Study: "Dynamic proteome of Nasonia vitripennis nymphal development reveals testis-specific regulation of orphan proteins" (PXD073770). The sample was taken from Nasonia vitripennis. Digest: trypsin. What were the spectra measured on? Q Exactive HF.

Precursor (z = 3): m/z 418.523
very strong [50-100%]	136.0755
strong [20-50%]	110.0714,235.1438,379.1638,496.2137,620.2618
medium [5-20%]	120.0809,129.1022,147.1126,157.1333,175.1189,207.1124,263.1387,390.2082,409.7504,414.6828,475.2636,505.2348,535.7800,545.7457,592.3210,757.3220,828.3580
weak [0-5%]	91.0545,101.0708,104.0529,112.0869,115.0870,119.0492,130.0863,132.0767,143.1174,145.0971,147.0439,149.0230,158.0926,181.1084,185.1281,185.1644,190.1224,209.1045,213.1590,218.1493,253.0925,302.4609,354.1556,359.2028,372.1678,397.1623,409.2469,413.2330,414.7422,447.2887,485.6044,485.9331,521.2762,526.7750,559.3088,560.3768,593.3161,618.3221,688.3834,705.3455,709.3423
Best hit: YVYAHDDTNR (prob. 99%)
Formula: C54H76N16O19
Cleavages seen: 8 of 9
Protein: Eukaryotic translation initiation factor 3 subunit C (A0A7M7QF20)
Taxon: Nasonia vitripennis
Observed mass: 1252.547 Da
Order not fixed by the main ion series: T8-N9
What each peak is:
ion	m/z
immonium Y	136.08
y6^2+	379.16
a2	235.14
y5	620.26
immonium H	110.07
y8^2+	496.21
y7^2+	414.68
y6	757.32
y1	175.12
y3	390.21
y4	505.23
y7	828.36
b2	263.14
y9^2+	545.75
int(AH)	209.10
int(YAH)	372.17
int(HD)	253.09
y1-NH3	158.09
immonium R-NH3	112.09
int(AH-CO)	181.11